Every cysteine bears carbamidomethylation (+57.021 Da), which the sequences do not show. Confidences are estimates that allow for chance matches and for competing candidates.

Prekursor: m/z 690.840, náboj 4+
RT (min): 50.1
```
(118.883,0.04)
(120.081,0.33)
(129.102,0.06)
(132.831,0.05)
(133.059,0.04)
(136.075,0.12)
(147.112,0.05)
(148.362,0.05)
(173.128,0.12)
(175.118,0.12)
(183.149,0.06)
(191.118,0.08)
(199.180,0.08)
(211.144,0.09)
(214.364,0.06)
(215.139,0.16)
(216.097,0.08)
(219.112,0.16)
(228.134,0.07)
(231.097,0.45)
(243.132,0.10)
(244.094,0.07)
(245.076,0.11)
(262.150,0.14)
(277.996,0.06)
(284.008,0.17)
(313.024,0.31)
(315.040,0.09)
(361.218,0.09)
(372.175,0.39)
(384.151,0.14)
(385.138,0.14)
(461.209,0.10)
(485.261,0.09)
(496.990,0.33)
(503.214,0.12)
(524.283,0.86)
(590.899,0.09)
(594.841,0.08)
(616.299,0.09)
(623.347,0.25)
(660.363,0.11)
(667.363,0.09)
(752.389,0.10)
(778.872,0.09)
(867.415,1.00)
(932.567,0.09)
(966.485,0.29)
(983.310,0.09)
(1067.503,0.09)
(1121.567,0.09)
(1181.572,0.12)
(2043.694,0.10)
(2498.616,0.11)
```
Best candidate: IEEIMPN(+0.98)GDPLLAGQNTVDEVYVSR
Reliability: 85%
Also possible: IEEIMPNGDPLLAGQ(+0.98)NTVDEVYVSR - 10%
The fragments leave the site open.
Modifications: deamidation on N7; Chemical formula: C119H190N30O43S; Source protein: Signal transducer and activator of transcription 2 (STAT2, P52630); Protein positions: 812-836; Neutral mass: 2759.331 Da; Stretches of unproven order: I1-E2, P6-Q15, N16-T17
Peak annotations (top candidate): {"imm Y": 136.075, "y1": 175.118, "int. PL-CO": 183.149, "int. PL": 211.144, "a2": 215.139, "int. NT": 216.097, "b2": 243.132, "int. DE": 245.076, "y2": 262.150, "y3": 361.218, "b3": 372.175, "b4": 485.261, "int. EEIM": 503.214, "y4": 524.283, "b5": 616.299, "y5": 623.347, "y6": 752.389, "y7": 867.415, "y8": 966.485, "y10": 1181.572}

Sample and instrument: In terms of species, the sample is from Homo sapiens. Peptides were produced with trypsin as the protease. Which fragmentation method? HCD.